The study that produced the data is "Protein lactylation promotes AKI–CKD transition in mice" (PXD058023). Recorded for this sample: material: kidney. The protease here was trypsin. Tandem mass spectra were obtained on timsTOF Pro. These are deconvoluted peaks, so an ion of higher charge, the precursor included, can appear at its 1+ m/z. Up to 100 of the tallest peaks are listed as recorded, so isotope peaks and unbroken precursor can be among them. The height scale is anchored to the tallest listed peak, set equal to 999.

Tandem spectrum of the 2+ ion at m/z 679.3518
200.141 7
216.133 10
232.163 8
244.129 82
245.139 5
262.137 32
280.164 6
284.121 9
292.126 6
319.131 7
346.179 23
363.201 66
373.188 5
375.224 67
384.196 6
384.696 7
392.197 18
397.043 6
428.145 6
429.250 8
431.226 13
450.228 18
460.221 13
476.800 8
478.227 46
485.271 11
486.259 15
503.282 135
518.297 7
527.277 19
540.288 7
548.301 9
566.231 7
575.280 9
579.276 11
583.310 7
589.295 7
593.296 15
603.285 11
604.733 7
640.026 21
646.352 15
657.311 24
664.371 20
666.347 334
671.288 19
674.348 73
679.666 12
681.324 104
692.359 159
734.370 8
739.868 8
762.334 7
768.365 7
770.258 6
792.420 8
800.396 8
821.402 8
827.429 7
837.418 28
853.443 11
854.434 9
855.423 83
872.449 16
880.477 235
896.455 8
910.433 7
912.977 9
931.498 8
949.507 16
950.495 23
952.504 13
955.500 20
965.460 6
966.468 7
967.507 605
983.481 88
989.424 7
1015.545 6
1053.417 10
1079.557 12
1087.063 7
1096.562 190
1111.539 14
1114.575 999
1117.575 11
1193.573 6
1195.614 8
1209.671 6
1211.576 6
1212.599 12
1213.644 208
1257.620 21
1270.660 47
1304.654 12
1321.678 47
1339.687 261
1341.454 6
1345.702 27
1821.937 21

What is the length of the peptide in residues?
The peptide has 11 residues.

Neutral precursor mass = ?
1356.689 Da, obtained as 2 × (m/z − 1.00728).

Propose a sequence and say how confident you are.
1. SGVFSK[hydroxyisobutyryl]YQLDK (confidence 0.90)

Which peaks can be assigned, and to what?
a3	216.133
b3	244.129
y2	262.137
int YQ	292.126
b4-H2O	373.188
y3	375.224
b5-H2O	460.221
b5	478.227
y4-H2O	485.271
y4-NH3	486.259
y4	503.282
int SK[hydroxyisobutyryl]YQ	593.296
y5	666.347
b6-H2O	674.348
b6	692.359
a7	827.429
b7-H2O	837.418
b7	855.423
y6	880.477
y7-H2O	949.507
y7	967.507
b8	983.481
b9	1096.562
y8	1114.575
b10-H2O	1193.573
y9	1213.644
y10	1270.660

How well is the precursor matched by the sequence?
The theoretical value, m/z 679.3535, yields a relative error of -2.6 ppm.